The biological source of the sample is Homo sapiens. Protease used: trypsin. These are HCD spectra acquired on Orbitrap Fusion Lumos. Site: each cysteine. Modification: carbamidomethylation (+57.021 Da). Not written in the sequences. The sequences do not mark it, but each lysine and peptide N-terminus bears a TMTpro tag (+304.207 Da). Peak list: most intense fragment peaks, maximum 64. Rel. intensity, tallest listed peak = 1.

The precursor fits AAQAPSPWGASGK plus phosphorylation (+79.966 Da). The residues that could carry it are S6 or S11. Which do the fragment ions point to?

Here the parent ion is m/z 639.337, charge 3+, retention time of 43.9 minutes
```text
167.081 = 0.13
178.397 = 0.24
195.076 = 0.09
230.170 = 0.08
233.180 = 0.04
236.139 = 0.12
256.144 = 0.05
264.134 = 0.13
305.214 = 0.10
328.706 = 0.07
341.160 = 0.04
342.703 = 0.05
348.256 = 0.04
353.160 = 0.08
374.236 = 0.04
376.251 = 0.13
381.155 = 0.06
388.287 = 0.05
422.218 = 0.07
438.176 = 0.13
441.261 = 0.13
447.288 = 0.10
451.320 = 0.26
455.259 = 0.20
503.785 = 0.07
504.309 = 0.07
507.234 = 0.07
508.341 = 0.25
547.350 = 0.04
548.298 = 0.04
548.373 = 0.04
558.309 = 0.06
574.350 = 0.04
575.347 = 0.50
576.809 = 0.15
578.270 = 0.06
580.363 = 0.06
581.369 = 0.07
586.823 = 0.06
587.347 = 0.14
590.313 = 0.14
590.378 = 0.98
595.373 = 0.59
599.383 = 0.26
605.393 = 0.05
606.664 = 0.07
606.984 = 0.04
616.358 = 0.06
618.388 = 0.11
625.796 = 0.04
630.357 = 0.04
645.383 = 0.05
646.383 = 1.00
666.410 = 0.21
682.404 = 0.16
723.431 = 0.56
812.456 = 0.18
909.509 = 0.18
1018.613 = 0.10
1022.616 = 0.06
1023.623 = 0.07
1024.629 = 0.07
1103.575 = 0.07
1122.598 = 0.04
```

The ions y3 at 595.373, y4 at 666.410 and y5 at 723.431 fit S6 and not S11. Localized to S6: AAQAPS(+79.97)PWGASGK.

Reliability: 99%
Ion assignments:
305.214: intact tag
341.160: internal PWG
348.256: a1
376.251: b1
447.288: b2
451.320: y1
455.259: y6(2+)
503.785: y7(2+)
508.341: y2
547.350: a3
575.347: b3
586.823: y9-98(2+)
595.373: y3
618.388: a4
646.383: b4
666.410: y4
723.431: y5
812.456: b6-98
909.509: y6